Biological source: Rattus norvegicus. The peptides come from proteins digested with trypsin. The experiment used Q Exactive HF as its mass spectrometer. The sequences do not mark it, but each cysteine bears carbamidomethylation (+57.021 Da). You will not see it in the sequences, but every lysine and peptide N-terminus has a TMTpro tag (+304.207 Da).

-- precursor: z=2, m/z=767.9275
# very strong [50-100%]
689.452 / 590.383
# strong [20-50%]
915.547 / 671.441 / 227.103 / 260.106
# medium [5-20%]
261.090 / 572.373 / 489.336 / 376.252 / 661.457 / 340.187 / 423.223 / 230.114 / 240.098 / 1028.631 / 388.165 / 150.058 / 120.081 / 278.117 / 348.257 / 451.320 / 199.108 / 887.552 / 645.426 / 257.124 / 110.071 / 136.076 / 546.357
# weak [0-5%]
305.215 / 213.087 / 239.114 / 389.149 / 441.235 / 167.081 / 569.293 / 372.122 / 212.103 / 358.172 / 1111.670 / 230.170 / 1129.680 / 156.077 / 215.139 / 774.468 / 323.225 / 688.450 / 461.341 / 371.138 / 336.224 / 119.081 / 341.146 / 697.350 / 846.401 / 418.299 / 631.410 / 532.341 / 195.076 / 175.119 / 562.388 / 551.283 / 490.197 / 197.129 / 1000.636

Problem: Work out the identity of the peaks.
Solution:
150.058 → y_1
197.129 → int(VP)
199.108 → int(PE-CO)
212.103 → int(TQ-H2O)
215.139 → int(LT)
227.103 → int(PE)
230.114 → int(TQ)
257.124 → int(QQ)
260.106 → y_2-H2O
261.090 → y_2-NH3
278.117 → y_2
305.215 → whole tag
340.187 → int(PEL)
348.257 → a_1
358.172 → int(TQQ)
376.252 → b_1
388.165 → y_3-H2O
389.149 → y_3-NH3
441.235 → int(PELT)
461.341 → a_2
489.336 → b_2
490.197 → y_4-NH3
562.388 → a_3
569.293 → int(PELTQ)
572.373 → b_3-H2O
590.383 → b_3
661.457 → a_4
671.441 → b_4-H2O
689.452 → b_4
697.350 → int(PELTQQ)
846.401 → y_7
887.552 → a_6
915.547 → b_6
1000.636 → a_7
1028.631 → b_7
1111.670 → b_8-H2O
1129.680 → b_8

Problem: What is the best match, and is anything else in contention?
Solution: ALTVPELTQQM (0.99)

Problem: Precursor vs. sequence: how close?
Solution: Calculated m/z: 767.9271; error: +0.5 ppm.

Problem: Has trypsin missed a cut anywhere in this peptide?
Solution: Zero missed sites.

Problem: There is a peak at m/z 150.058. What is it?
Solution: The peak at m/z 150.058 is assigned to y_1, which represents the last residue (M), charge 1+.

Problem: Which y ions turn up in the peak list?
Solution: y1, y2 and y7.